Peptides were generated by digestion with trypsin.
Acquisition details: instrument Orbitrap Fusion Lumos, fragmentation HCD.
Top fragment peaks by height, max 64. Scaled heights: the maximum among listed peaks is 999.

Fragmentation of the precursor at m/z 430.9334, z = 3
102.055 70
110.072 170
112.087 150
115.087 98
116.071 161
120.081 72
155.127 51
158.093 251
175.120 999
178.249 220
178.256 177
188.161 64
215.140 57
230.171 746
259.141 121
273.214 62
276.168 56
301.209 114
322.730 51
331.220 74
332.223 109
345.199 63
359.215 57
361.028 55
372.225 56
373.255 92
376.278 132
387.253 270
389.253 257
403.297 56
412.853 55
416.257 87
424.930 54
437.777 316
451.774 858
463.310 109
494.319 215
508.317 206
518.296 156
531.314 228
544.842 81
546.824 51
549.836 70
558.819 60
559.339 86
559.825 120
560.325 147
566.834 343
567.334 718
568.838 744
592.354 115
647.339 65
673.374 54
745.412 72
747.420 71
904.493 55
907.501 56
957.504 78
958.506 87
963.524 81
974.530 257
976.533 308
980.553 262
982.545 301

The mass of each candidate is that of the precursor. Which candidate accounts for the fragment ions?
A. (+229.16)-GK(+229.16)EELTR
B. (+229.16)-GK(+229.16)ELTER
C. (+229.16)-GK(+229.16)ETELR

Candidate A, (+229.16)-GK(+229.16)EELTR.

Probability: 99%
Ions assigned:
102.055: Imm-E
112.087: Imm-R-NH3
158.093: y(1)-NH3
175.120: y(1)
230.171: intact tag
259.141: y(2)-NH3
276.168: y(2)
322.730: b(2)^2+
372.225: y(3)-NH3
387.253: b(3)^2+
389.253: y(3)
424.930: p-H2O^3+
451.774: b(4)^2+
508.317: b(5)^2+
518.296: y(4)
549.836: b(6)-H2O^2+
647.339: y(5)